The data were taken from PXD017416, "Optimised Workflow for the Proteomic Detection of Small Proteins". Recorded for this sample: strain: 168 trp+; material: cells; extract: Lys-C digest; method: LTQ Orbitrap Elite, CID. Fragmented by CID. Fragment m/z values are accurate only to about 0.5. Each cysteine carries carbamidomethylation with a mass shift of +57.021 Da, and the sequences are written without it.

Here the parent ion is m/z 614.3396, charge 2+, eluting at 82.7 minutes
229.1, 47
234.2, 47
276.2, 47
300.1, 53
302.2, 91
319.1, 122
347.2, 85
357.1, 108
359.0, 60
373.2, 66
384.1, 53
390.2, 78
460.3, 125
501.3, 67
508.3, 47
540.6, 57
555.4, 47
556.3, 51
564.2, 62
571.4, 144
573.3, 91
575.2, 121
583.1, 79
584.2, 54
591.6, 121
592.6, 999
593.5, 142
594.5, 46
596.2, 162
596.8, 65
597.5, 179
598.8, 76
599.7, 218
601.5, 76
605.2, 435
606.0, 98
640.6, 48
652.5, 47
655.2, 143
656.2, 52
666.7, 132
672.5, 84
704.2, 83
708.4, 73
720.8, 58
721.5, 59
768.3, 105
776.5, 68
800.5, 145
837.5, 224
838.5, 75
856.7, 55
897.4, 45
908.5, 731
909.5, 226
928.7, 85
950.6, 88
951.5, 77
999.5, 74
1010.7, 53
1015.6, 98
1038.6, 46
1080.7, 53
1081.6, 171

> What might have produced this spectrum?
1. [Carbamyl]-GQAQQVIELAK [90%]

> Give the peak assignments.
229.1 is b2+, 300.1 is b3+, 460.3 is y4+, 573.3 is y5+, 605.2 is prec-H2O++, 655.2 is b6+, 656.2 is b6+ isotope, 672.5 is y6+, 768.3 is b7+, 800.5 is y7+, 897.4 is b8+, 999.5 is y9+, 1081.6 is b10+

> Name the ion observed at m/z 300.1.
The ion at m/z 300.1 is b3+, corresponding to the first 3 residues (GQA), charge 1+.